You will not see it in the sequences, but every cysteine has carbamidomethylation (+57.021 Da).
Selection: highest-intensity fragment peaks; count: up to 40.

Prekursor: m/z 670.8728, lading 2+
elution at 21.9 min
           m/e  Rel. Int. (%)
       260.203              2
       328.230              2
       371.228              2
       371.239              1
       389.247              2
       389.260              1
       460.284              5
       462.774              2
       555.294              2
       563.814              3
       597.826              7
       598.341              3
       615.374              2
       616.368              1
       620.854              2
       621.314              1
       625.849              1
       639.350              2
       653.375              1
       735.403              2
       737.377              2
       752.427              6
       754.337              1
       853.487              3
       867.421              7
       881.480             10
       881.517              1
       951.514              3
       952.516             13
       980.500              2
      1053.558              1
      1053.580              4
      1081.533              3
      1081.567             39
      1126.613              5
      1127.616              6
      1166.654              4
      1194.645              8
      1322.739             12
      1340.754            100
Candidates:
- TLLMRHEAELK (confidence 99%)
Formula: C58H101N17O17S | Mass error: +2.1 ppm | Matched intensity: 82% | Backbone bonds with an ion: 8 of 10 | Precursor neutral mass: 1339.731 Da
Interpreted peaks: 1340.754 = precursor, 1081.567 = b9, 952.516 = b8, 881.480 = b7, 1194.645 = b10, 597.826 = b10++, 1127.616 = y9 iso1, 752.427 = b6, 1126.613 = y9, 460.284 = y4, 1166.654 = a10, 853.487 = a7, 563.814 = y9++, 598.341 = b5-NH3, 615.374 = b5, 371.228 = y3-H2O, 328.230 = b3, 260.203 = y2, 555.294 = y9-NH3++, 735.403 = b6-NH3, 389.247 = y3, 1053.558 = a9

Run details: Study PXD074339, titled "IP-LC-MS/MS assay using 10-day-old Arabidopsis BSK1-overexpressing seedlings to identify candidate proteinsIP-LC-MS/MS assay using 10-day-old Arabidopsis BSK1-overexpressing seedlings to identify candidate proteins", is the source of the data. The specimen is from Arabidopsis thaliana. Experimental condition: material: seedlings; time: 10 days; extract: anti-GFP immunoprecipitation. The enzyme used for digestion was trypsin. Peptides were fragmented with CID and the spectra were recorded on timsTOF Pro.